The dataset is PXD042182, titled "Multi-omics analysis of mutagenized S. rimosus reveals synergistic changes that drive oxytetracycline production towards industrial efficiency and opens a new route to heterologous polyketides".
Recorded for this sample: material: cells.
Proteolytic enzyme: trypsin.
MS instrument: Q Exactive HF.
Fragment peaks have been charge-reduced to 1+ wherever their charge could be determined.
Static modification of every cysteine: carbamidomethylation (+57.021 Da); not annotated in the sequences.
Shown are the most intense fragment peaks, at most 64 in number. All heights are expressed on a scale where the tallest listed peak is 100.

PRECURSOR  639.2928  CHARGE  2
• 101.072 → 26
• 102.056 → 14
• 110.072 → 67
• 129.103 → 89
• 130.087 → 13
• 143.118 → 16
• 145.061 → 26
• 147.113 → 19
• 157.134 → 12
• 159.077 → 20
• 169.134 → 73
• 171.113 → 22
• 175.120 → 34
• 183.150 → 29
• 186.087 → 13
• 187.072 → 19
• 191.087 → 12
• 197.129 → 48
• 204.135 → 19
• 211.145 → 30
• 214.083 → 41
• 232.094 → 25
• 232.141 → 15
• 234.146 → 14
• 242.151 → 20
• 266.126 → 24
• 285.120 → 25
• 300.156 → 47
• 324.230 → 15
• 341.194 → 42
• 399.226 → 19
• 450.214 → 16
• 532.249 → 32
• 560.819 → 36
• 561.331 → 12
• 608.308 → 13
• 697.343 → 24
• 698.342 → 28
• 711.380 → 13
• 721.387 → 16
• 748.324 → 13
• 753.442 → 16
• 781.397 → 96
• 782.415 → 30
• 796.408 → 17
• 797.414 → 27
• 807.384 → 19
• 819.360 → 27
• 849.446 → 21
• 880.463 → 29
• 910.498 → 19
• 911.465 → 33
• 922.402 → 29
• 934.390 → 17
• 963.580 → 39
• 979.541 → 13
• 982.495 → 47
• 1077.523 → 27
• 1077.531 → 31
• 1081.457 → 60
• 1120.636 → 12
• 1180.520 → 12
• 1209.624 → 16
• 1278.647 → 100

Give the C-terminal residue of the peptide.
Arginine, written R.

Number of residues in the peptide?
Residue count: 12.

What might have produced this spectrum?
PVFDATDGQDGR
Estimated confidence: 99%

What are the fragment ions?
mz,ion
169.13,a2
1081.46,y10
197.13,b2
175.12,y1
532.25,y5
819.36,y8
101.07,immonium Q
934.39,y9
232.14,y2
748.32,y7
1180.52,y11